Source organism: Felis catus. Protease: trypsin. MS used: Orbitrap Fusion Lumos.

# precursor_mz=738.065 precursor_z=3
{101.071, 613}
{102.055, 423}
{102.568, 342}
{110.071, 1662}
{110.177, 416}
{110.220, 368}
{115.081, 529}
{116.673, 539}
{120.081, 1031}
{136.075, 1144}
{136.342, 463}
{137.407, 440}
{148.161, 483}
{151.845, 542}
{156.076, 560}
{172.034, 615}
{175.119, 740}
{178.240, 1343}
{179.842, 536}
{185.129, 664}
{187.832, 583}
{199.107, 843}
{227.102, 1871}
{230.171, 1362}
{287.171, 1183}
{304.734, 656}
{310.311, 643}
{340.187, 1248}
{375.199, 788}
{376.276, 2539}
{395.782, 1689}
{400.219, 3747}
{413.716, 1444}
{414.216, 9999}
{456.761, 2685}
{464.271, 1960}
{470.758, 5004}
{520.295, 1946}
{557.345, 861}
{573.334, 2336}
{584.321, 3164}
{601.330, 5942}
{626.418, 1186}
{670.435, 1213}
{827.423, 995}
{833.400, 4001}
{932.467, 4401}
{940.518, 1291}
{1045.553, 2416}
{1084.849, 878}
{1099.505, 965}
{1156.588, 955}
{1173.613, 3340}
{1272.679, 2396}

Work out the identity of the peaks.
175.12: y1
375.20: y3
833.40: y7
932.47: y8
1045.55: y9
1173.61: y10
1272.68: y11
464.27: b2
601.33: b3
827.42: b5
414.22: b5 2+
940.52: b6
470.76: b6 2+
520.30: b7 2+
584.32: b8 2+
1156.59: y10-NH3
573.33: a3
199.11: int. PE-CO
227.10: int. PE
340.19: int. PEI
101.07: Imm-Q
102.06: Imm-E
110.07: Imm-H
120.08: Imm-F
230.17: intact tag

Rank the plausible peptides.
[TMT6plex]-FSHPEIVQLVSELEAER (prob. 0.99)

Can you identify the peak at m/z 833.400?
Assignment for m/z 833.400: y7, i.e. the last 7 residues (SELEAER), charge 1+.

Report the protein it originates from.
5'-deoxynucleotidase HDDC2 (HDDC2, A0ABI7XGZ6), residues 213 to 229.